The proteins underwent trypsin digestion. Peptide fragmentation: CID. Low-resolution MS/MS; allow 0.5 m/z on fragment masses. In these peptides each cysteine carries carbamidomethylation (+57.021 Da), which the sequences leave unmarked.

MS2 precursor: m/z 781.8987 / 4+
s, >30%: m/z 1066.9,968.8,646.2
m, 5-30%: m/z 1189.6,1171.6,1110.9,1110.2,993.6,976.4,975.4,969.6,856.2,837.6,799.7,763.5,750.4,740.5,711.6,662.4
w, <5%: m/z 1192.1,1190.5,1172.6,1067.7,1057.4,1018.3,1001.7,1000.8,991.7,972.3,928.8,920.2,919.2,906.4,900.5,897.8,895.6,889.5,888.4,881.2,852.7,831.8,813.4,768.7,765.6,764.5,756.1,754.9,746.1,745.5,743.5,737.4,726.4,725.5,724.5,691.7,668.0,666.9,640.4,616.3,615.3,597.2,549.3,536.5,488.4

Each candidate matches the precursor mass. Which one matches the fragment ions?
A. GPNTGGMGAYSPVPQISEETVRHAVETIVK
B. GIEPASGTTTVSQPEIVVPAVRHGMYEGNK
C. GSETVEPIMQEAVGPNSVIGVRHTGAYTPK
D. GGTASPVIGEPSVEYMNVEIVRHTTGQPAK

The answer is GPNTGGMGAYSPVPQISEETVRHAVETIVK, option A. Count the b and y ions that match: 24 for A, 3 for B, 4 for C and 6 for D.

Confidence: very strong
Peaks accounted for: 968.8: y17^2, 646.2: y17^3, 1066.9: y19^2, 711.6: y19^3, 1189.6: b13, 856.2: y15^2, 740.5: y20^3, 975.4: b11-H2O, 1110.2: y20^2, 920.2: y16^2, 1190.5: b13 M+1, 615.3: b7, 743.5: b9, 906.4: b10